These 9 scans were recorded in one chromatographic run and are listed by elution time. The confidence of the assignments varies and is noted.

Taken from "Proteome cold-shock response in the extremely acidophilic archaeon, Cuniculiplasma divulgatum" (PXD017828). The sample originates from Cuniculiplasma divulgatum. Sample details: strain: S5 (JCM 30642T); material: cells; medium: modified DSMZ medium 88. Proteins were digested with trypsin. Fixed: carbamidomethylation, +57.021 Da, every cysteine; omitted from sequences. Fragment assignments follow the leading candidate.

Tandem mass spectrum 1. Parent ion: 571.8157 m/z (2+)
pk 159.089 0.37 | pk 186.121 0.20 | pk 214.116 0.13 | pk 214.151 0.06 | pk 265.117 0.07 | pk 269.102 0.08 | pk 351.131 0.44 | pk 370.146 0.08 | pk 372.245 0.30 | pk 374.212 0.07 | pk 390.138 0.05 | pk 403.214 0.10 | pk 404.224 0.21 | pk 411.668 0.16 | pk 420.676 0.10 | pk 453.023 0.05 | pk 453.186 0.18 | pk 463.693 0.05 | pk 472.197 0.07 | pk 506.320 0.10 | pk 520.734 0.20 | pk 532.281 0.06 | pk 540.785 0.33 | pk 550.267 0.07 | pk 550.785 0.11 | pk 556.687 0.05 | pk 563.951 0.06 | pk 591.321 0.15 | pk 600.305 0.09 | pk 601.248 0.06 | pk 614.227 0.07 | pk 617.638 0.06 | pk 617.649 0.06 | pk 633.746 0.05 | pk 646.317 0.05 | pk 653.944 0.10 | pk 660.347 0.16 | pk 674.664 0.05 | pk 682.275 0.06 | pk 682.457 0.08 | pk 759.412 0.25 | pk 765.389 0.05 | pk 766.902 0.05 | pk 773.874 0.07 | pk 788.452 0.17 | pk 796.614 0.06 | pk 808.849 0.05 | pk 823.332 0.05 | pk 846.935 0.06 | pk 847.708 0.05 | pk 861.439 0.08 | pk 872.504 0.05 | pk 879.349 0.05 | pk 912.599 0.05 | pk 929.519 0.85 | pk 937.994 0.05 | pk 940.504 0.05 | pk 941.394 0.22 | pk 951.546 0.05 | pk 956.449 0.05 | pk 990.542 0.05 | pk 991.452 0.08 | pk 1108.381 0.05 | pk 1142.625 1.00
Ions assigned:
y5 532.281
y6 +Q 660.347
y7 +V 759.412
y8 +L 872.504
y9 +G 929.519
b2 +NV 214.116
a2 186.121
parent 1142.625
Matches:
1. NVGLVQNSGVR: 99%
Backbone bonds with an ion: 5 of 10 | Species: Cuniculiplasma divulgatum

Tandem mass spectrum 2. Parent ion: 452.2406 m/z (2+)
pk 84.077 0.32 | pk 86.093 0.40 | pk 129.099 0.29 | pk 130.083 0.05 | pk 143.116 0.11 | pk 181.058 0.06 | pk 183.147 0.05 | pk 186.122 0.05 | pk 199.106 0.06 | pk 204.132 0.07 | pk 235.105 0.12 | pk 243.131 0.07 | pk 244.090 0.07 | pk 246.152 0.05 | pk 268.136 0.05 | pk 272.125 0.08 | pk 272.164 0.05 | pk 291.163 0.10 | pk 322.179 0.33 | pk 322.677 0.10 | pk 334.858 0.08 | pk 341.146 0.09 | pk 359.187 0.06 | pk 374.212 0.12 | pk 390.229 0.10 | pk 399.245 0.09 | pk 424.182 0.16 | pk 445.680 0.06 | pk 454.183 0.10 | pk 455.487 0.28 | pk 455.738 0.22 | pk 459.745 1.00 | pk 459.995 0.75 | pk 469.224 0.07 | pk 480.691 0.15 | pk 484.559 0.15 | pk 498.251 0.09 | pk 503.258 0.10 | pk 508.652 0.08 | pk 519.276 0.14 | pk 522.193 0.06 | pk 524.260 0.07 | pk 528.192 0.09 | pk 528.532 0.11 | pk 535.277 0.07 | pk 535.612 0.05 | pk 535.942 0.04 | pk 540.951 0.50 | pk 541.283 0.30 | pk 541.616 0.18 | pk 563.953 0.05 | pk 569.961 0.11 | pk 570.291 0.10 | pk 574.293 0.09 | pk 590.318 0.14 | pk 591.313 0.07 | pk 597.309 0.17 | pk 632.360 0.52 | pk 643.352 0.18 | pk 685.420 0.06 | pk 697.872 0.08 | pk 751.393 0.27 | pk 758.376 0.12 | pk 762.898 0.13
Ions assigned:
y2 +GK 204.132
y3 +S 291.163
y4 +V 390.229
y5 +E 519.276
y6 +L 632.360
b3 +DGV 272.125
y1-17 130.083
y2-18 186.122
Matches:
1. DGVLEVSGK: 90%
Backbone bonds with an ion: 5 of 8 | Species: Cuniculiplasma divulgatum

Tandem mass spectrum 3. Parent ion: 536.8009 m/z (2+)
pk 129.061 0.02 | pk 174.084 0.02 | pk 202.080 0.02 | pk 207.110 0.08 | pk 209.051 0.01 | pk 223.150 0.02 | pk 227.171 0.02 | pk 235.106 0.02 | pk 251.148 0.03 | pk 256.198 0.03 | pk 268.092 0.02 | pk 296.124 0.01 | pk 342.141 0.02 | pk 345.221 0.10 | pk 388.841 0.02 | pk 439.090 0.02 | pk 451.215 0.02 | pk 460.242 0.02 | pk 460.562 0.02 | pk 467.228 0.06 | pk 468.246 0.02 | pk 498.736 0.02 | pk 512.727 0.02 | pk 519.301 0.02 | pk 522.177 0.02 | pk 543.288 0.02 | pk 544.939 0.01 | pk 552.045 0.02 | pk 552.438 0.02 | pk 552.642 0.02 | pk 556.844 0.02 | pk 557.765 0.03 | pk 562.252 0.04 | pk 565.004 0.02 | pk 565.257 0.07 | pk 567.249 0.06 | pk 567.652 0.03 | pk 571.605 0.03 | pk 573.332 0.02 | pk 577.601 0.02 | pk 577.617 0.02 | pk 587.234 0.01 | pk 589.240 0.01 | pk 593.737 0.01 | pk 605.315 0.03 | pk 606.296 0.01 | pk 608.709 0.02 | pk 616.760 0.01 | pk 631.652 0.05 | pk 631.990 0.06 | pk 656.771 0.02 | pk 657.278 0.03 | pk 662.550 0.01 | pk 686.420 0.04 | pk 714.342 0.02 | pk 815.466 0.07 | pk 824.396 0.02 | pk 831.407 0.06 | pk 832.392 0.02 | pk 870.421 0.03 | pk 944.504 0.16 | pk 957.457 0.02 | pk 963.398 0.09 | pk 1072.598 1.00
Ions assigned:
y3 +GIR 345.221
y5 +LD 573.332
y6 +L 686.420
y7 +E 815.466
y8 +E 944.504
parent 1072.598
Matches:
1. KEELLDGIR: 90%
Backbone bonds with an ion: 5 of 8 | Species: Cuniculiplasma divulgatum

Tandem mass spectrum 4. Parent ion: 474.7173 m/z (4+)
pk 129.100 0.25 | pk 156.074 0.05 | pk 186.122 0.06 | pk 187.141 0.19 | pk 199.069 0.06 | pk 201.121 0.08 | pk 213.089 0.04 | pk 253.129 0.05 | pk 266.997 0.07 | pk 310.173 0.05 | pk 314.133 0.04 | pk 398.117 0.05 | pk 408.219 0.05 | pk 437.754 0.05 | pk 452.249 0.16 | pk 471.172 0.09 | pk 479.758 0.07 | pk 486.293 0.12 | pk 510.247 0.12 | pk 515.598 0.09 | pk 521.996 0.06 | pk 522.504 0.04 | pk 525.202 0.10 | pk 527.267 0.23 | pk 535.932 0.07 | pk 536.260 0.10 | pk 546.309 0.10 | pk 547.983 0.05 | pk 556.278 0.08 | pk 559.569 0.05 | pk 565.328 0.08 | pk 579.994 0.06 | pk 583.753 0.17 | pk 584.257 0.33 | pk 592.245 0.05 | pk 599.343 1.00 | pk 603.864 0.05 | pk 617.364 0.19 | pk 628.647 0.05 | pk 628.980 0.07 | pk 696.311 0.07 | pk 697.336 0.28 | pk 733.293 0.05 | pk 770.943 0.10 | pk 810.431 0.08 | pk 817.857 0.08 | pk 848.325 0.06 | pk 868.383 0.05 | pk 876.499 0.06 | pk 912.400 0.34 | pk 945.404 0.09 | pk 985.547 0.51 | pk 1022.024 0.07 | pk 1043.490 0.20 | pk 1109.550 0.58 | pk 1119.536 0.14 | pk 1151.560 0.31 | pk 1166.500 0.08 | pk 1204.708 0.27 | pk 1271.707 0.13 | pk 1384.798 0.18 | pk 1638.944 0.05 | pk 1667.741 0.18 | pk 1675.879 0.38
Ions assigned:
y2 +YK 310.173
y4 +AA 452.249
y9 1043.490
y14 1667.741
b10 1166.500
b10^2 583.753
b5-17 584.257
a2 201.121
Matches:
1. VEDEKHDPTDFMAAYK: 90%
Backbone bonds with an ion: 5 of 15 | Species: Cuniculiplasma divulgatum

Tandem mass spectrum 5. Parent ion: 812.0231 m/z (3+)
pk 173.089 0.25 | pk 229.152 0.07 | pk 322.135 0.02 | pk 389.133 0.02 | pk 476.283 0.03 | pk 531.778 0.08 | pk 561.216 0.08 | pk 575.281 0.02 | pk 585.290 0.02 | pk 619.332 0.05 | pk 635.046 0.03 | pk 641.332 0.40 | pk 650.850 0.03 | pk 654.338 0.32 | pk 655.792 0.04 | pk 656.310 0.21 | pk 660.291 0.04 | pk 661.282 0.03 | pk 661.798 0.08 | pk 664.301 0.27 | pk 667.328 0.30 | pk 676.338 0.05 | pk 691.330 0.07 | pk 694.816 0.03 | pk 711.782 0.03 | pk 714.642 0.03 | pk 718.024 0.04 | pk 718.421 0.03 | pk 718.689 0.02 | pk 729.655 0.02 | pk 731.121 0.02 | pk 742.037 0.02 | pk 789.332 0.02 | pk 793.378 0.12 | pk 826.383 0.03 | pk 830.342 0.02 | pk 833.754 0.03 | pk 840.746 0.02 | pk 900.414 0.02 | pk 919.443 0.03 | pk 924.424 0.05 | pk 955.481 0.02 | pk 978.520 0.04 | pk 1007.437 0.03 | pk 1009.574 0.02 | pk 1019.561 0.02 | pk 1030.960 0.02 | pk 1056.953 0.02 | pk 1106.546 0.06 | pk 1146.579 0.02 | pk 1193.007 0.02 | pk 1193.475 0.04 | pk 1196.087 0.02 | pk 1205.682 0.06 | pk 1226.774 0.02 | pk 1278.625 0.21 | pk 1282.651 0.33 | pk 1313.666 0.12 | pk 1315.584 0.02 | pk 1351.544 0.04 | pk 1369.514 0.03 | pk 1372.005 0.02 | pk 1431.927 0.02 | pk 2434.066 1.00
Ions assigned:
y7 793.378
y8 +M 924.424
y18^2 1007.437
y19^2 +V 1056.953
b3 +SSF 322.135
y5-18 575.281
parent 2434.066
Matches:
1. SSFVYVHTDGDSSQMAEDMLSK: 60%

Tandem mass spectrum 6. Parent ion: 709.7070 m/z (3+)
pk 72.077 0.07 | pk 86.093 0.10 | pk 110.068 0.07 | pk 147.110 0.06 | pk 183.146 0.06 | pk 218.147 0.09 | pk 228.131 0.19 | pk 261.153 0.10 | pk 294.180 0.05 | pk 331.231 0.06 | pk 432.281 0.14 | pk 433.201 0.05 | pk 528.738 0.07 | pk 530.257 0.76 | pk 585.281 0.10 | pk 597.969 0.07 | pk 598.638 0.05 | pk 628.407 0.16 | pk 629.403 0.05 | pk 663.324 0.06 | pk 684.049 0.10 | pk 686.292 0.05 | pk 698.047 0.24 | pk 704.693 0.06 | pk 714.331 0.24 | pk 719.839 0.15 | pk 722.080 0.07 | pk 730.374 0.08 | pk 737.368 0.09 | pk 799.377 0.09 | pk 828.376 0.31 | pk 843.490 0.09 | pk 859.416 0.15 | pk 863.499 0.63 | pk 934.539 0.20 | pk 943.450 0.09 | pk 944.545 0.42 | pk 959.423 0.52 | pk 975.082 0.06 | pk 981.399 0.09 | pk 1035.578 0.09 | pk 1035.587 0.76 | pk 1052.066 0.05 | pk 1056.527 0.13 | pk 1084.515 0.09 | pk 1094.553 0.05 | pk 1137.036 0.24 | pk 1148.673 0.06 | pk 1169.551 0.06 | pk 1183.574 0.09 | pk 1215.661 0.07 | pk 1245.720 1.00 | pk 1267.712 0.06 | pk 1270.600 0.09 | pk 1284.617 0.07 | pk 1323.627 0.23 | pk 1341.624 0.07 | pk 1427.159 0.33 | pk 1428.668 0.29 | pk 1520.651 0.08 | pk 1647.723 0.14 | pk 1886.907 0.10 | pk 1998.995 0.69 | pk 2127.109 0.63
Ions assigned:
y1 +K 147.110
y2 +A 218.147
y3 +I 331.231
y6 +PSL 628.407
y8 +TN 843.490
y9 +T 944.545
y12 +DGV 1215.661
b6 686.292
b7 +L 799.377
b10 +LDG 1084.515
b11 +V 1183.574
b12 +T 1284.617
parent 2127.109
Matches:
1. QANEWGLLDGVTTNPSLIAK: 90%
Backbone bonds with an ion: 10 of 19 | Species: Cuniculiplasma divulgatum

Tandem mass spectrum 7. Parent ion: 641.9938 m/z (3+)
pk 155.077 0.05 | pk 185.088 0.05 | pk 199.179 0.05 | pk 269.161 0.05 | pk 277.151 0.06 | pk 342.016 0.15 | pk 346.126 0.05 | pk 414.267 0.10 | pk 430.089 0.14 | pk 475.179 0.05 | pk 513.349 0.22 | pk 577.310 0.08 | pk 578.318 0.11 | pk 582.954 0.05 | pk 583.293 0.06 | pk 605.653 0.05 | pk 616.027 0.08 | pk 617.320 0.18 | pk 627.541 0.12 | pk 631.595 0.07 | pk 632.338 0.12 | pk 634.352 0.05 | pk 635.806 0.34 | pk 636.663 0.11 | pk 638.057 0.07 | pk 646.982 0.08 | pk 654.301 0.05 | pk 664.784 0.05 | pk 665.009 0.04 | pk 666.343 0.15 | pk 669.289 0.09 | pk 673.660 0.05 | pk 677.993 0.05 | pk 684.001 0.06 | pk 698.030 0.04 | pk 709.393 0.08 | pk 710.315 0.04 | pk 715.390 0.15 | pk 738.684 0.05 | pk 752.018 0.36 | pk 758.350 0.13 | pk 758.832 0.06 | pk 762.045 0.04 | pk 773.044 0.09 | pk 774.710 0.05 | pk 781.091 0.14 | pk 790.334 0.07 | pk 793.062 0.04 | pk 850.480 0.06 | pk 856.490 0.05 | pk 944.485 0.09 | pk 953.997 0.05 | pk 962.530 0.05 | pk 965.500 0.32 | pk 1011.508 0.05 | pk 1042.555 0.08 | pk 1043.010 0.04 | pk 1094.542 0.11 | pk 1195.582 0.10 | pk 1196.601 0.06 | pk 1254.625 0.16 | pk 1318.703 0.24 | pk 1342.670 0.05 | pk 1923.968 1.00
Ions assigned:
y4 513.349
y7 +DID 856.490
y9 +AD 1042.555
y10^2 +L 578.318
y11 +Y 1318.703
b3 +ESE 346.126
b4-18 475.179
parent 1923.968
Matches:
1. ESEFIYLADDIDPLRK: 90%
Backbone bonds with an ion: 6 of 15 | Species: Cuniculiplasma divulgatum

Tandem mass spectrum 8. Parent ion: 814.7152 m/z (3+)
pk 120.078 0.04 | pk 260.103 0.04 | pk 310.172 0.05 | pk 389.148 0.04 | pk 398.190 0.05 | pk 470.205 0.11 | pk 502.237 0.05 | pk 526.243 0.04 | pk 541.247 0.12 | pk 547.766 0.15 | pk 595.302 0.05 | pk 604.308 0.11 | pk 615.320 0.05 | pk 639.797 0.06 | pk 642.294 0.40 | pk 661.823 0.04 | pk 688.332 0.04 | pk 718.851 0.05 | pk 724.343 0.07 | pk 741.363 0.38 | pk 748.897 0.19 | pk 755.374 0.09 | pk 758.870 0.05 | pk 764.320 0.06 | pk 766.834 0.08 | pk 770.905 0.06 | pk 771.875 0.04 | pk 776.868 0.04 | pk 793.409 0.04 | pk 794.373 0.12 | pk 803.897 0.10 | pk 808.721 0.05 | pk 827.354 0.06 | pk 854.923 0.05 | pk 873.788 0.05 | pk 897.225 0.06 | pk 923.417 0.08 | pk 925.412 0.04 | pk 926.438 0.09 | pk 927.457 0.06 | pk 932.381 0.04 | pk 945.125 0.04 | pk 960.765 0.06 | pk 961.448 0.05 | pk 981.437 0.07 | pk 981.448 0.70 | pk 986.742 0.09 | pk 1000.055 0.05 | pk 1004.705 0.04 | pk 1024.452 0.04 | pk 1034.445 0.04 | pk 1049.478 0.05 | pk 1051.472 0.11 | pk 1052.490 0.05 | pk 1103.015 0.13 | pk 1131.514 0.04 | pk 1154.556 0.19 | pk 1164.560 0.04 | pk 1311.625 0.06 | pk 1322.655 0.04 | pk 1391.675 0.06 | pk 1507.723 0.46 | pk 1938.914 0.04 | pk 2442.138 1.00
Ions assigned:
y7 794.373
y8 +E 923.417
y9 +Q 1051.472
y9^2 526.243
y10 +L 1164.560
y11 +F 1311.625
b2 +MQ 260.103
b3 +E 389.148
b4 +L 502.237
b5 +I 615.320
b9 1131.514
b11 +FL 1391.675
y5-18 604.308
y9-17 1034.445
parent-18^3 808.721
parent 2442.138
Matches:
1. MQELICNIEFLQEGDEFQAK: 90%
Backbone bonds with an ion: 9 of 19 | Species: Cuniculiplasma divulgatum

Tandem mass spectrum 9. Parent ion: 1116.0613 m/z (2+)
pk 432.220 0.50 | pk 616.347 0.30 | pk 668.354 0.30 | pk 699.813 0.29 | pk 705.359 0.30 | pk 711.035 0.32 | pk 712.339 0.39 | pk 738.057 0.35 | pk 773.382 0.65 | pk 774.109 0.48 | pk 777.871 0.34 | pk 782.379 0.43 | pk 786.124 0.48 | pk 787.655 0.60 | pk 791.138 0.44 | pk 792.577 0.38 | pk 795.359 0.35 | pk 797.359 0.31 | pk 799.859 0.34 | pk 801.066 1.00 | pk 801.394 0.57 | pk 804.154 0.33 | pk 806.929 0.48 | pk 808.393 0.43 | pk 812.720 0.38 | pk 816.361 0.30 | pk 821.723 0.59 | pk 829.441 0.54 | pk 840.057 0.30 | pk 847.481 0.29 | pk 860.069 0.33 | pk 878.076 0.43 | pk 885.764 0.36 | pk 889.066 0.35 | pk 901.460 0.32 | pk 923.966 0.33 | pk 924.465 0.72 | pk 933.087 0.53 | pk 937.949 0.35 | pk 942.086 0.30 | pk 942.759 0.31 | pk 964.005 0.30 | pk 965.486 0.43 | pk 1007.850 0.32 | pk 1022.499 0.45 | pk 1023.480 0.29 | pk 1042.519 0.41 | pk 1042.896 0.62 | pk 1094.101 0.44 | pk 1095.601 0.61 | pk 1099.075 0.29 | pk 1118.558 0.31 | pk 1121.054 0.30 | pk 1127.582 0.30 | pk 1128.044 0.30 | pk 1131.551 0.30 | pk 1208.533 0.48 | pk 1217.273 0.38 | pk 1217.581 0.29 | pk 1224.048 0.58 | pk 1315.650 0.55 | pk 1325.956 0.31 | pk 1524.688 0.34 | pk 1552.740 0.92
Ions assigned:
y4 432.220
y6 +AI 616.347
y9 +NEY 1022.499
y17^2 923.966
y10-17 1118.558
y20-18^2 1042.519
y17^2 M+1 924.465
Matches:
1. EGVVPADLSDLINEYAIGAER: 60%